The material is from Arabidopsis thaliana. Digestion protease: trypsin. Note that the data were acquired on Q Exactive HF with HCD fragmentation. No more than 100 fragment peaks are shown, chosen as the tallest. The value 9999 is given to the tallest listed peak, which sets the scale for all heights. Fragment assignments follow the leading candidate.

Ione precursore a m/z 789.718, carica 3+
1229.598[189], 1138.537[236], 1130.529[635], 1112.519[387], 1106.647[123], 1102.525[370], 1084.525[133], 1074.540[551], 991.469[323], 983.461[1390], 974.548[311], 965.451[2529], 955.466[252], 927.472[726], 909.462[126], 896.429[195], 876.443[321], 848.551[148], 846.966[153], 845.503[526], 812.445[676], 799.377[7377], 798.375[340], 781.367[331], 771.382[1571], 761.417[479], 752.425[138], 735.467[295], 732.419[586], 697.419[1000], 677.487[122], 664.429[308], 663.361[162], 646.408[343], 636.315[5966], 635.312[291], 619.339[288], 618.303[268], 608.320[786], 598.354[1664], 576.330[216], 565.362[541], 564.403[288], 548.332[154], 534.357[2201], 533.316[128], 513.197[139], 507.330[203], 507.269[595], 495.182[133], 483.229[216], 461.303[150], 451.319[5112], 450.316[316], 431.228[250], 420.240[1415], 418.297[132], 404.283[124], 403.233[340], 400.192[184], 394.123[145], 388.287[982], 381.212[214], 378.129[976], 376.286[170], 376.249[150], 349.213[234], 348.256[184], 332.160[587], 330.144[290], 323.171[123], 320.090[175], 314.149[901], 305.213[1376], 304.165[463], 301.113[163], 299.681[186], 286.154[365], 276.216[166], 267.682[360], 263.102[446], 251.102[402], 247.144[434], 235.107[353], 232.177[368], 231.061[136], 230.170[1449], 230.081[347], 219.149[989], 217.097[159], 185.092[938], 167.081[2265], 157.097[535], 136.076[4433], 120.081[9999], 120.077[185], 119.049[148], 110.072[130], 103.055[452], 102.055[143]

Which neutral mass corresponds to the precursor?
2366.132 Da, calculated as (m/z − 1.00728) × 3.

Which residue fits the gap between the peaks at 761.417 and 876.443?
The interval measures 115.026 and matches aspartate (D), residue mass 115.027.

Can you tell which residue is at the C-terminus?
Lysine, K.

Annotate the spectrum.
451.319 (y1+), 598.354 (y2+), 299.681 (y2++), 761.417 (y3+), 381.212 (y3++), 876.443 (y4+), 991.469 (y5+), 1138.537 (y6+), 420.240 (b1+), 507.269 (b2+), 636.315 (b3+), 799.377 (b4+), 896.429 (b5+), 983.461 (b6+), 1130.529 (b7+), 1229.598 (b8+), 534.357 (y2-CH4SO+), 267.682 (y2-CH4SO++), 697.419 (y3-CH4SO+), 349.213 (y3-CH4SO++), 812.445 (y4-CH4SO+), 927.472 (y5-CH4SO+), 1074.540 (y6-CH4SO+), 618.303 (b3-H2O+), 781.367 (b4-H2O+), 965.451 (b6-H2O+), 1112.519 (b7-H2O+), 608.320 (a3+), 771.382 (a4+), 955.466 (a6+), 157.097 (int PS-CO), 167.081 (int PS-H2O), 185.092 (int PS), 217.097 (int SF-H2O), 219.149 (int FV-CO), 231.061 (int DD), 235.107 (int SF), 247.144 (int FV), 263.102 (int FD), 314.149 (int PSF-H2O), 332.160 (int PSF), 378.129 (int FDD), 394.123 (int DDY), 431.228 (int PSFV), 102.055 (E immonium), 120.081 (F immonium), 136.076 (Y immonium), 305.213 (cleaved tag)

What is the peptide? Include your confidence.
[TMTpro]-DSEYPSFVFDDYM[Oxidation]K[TMTpro], probability 99%

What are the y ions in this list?
y1, y2, y3, y4, y5 and y6.

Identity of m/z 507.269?
The annotation at m/z 507.269 is b2+, which stands for the first 2 residues (DS), charge 1+.